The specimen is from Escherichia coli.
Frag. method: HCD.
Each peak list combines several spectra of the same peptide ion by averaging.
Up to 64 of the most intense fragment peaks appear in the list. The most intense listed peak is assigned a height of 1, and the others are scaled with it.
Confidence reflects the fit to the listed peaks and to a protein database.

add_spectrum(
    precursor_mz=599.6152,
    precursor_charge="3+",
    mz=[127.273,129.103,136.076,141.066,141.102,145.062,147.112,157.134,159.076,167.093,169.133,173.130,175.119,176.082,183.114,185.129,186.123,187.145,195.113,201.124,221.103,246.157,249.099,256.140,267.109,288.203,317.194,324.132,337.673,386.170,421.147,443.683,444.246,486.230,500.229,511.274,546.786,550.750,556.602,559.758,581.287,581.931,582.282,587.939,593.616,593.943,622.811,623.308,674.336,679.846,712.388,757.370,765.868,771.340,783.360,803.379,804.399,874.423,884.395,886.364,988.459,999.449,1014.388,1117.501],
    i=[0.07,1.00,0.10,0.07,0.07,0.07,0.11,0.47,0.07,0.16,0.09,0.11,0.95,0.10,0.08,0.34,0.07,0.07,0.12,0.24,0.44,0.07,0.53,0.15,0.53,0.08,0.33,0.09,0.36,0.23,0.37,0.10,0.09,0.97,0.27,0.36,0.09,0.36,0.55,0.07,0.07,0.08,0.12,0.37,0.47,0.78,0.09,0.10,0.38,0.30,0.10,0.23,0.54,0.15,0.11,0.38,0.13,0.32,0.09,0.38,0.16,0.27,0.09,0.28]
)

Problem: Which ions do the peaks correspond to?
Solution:
| m/z | ion |
|---|---|
| 175.12 | y(1) |
| 246.16 | y(2) |
| 317.19 | y(3) |
| 511.27 | y(4) |
| 256.14 | y(4)²⁺ |
| 674.34 | y(5) |
| 337.67 | y(5)²⁺ |
| 803.38 | y(6) |
| 874.42 | y(7) |
| 988.46 | y(8) |
| 1117.50 | y(9) |
| 623.31 | y(10)²⁺ |
| 679.85 | y(11)²⁺ |
| 765.87 | y(13)²⁺ |
| 556.60 | y(14)³⁺ |
| 267.11 | b(2) |
| 324.13 | b(3) |
| 249.10 | b(2)-H2O |
| 421.15 | b(4)-H2O |
| 593.62 | parent-H2O³⁺ |
| 593.94 | parent-NH3³⁺ |
| 500.23 | internal YH[Carbamidomethyl]AA |
| 136.08 | Y immonium |

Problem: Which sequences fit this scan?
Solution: EHGDLKENAEYH[Carbamidomethyl]AAR - 0.99